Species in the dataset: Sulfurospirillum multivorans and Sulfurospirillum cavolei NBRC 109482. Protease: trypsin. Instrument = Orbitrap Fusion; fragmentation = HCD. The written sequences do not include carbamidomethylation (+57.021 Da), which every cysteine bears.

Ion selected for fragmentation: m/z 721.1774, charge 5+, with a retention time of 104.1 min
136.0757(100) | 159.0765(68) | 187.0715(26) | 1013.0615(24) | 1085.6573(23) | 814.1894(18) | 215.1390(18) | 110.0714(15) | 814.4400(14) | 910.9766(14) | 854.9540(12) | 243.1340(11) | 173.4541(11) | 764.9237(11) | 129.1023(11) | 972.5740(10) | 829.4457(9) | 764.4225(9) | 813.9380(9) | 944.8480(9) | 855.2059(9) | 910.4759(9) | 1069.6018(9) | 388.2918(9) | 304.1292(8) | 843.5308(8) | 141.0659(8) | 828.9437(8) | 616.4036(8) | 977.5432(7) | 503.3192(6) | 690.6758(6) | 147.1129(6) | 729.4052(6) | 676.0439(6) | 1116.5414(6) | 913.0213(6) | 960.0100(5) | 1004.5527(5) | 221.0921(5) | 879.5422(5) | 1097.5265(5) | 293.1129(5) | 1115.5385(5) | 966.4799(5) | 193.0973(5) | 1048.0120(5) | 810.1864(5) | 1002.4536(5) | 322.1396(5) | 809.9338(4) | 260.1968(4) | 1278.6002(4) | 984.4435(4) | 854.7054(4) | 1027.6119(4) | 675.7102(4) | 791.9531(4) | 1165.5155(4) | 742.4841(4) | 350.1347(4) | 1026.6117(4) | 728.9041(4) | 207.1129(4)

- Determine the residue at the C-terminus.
  Lysine, symbol K.

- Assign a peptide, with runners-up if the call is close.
  DAYGYTVHEVESLIAENKFNHVLENLIDKLK
Match confidence: 0.99

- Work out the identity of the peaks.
  imm. H (110.0714); y1-H2O (129.1023); imm. Y (136.0757); y1 (147.1129); a2 (159.0765); b2 (187.0715); int(YG-CO) (193.0973); int(LE-CO) (215.1390); int(YG) (221.0921); int(LE) (243.1340); y2 (260.1968); a3 (322.1396); b3 (350.1347); y3 (388.2918); y4 (503.3192); y5 (616.4036); y17(3+) (675.7102); y17(3+) M+1 (676.0439); y13(2+) (791.9531); y7 (843.5308); y15(2+) (913.0213); y24(3+) (944.8480); y8 (972.5740); y16(2+) (977.5432); y17-NH3(2+) (1004.5527); y17(2+) (1013.0615); y18(2+) (1069.6018); y9 (1085.6573)

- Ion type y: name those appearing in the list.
  y1, y2, y3, y4, y5, y7, y8, y9, y13, y15, y16, y17, y18 and y24.

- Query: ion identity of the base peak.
  The ion observed at m/z 136.0757 is imm. Y. It represents the immonium ion of tyrosine.

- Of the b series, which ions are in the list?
  b2 and b3.